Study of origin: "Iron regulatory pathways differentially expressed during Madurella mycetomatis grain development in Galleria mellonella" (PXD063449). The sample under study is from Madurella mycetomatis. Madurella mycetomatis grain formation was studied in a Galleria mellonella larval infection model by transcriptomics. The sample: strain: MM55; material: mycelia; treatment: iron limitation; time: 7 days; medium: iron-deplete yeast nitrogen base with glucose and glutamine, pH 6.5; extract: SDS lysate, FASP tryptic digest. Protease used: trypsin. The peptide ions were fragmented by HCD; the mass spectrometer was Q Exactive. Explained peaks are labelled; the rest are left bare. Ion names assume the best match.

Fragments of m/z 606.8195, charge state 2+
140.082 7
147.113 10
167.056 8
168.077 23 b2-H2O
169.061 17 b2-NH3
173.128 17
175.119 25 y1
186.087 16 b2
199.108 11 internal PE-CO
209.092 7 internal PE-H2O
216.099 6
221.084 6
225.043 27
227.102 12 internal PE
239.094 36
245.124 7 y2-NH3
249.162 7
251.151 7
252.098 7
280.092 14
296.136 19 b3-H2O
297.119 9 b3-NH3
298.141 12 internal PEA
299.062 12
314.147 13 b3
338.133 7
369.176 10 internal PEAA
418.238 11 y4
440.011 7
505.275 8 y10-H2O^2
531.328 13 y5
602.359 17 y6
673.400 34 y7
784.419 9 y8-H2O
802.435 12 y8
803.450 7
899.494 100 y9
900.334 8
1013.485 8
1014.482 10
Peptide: QGQPEAALGVSR
Conf.: secure
Molecular formula: C50H85N17O18 | Intensity explained: 64% | Bond coverage: 8 of 11 | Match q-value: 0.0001 | Protein match: Chitin synthase regulatory factor 4 (MMYC01_208620, A0A175VU29) | Species: Madurella mycetomatis | Observed mass: 1211.624 Da